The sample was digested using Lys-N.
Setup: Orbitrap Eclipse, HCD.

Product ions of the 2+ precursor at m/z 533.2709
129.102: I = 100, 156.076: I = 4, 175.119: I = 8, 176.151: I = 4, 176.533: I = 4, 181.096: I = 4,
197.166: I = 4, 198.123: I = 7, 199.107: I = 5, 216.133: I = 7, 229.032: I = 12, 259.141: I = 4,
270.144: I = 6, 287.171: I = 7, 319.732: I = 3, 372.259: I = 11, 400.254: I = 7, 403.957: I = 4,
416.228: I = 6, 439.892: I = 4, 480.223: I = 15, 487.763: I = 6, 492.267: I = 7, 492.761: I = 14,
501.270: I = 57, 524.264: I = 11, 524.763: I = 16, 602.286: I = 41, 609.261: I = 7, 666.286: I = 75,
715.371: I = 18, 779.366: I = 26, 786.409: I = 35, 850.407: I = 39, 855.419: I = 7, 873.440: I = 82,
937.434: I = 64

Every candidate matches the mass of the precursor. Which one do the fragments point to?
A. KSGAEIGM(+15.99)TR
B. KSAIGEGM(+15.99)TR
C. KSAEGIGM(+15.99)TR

KSAIGEGM(+15.99)TR, candidate B. Matched fragment ions of the b and y series: 5 for A, 10 for B and 7 for C.

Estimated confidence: almost certain
Assignments: {"y1": 175.119, "b2-H2O": 198.123, "b2-NH3": 199.107, "b2": 216.133, "y2-NH3": 259.141, "b3-NH3": 270.144, "b3": 287.171, "a4": 372.259, "b4": 400.254, "y4": 480.223, "parent-CH4SO²⁺": 501.270, "parent-H2O²⁺": 524.264, "parent-NH3²⁺": 524.763, "y6-CH4SO": 602.286, "y5": 609.261, "y6": 666.286, "y7-CH4SO": 715.371, "y7": 779.366, "y8-CH4SO": 786.409, "y8": 850.407, "y9-CH4SO": 873.440, "y9": 937.434}